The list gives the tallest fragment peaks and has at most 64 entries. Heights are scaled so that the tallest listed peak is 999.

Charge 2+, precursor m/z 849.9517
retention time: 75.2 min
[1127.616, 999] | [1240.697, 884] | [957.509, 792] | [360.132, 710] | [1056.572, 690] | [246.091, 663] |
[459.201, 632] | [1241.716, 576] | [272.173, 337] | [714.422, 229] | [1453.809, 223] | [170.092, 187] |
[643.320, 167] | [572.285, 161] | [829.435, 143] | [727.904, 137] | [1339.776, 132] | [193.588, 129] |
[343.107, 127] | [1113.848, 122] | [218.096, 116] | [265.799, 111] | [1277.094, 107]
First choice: NMNVLAVQDVSQKPR
Certainty: very strong
Alternative assignments: none found
Modified residues: none
Molecular formula: C71H123N23O23S
Theoretical neutral mass: 1697.8883 Da
Neutral mass: 1697.889 Da
Peak annotations:
218.10  a2
246.09  b2
272.17  y2
343.11  b3-NH3
360.13  b3
459.20  b4
572.29  b5
643.32  b6
714.42  y6
957.51  y8
1056.57  y9
1127.62  y10
1240.70  y11
1339.78  y12
1453.81  y13

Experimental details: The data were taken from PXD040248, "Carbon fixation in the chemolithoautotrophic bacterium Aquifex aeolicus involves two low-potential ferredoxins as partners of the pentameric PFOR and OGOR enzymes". The sample analysed here came from Aquifex aeolicus. Experimental condition: strain: VF5; material: cells; medium: SME mineral medium with thiosulfate under H2/CO2; time: late exponential phase; extract: total protein extract (5% SDS), S-Trap digestion. The digest was prepared with trypsin. Acquisition details: instrument Q Exactive, fragmentation HCD.